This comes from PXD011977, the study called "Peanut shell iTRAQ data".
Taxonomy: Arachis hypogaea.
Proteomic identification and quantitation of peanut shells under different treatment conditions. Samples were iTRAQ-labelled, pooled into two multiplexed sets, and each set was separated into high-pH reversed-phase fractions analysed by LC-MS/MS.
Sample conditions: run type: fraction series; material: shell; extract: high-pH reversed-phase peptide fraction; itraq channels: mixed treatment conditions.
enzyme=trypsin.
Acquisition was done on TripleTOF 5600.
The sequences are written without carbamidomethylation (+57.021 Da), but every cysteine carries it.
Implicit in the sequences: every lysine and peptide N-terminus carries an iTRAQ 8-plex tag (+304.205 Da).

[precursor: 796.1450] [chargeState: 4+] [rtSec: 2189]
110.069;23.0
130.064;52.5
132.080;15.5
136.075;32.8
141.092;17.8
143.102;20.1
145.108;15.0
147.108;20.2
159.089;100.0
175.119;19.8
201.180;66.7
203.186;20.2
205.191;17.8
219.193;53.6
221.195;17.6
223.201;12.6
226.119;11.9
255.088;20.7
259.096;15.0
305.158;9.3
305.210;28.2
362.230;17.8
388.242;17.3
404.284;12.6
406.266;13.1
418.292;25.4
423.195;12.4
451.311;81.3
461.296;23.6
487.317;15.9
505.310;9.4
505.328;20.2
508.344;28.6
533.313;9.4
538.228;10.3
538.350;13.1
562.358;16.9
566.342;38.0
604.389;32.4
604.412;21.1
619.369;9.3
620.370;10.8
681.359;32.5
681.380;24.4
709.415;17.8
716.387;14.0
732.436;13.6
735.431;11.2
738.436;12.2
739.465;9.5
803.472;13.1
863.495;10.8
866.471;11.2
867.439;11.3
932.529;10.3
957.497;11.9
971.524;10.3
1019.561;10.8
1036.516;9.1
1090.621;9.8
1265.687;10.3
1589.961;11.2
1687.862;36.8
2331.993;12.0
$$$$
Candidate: TVVMQSSIDGHIDPAGWSEWDDK
Certainty: 0.99
Precursor error: -4.3 ppm | Share of listed intensity explained: 37% | Source protein: Pectinesterase (Ahy_A05g025042, A0A445D7V0) | Position in protein: 465-487 | Neutral mass: 3180.551 Da | Order not fixed by the main ion series: S6-D9, G10-D13, P14-E19
Matched peaks:
H immonium 110.069
W immonium 159.089
internal PAG 226.119
tag ion 305.210
b1 406.266
internal IDGH 423.195
y1 451.311
b2-H2O 487.317
b2 505.328
y2 566.342
b3 604.389
y3 681.380
b4 735.431
b5 863.495
y4 867.439
b6-H2O 932.529
b7-H2O 1019.561
b9 1265.687
b13 1687.862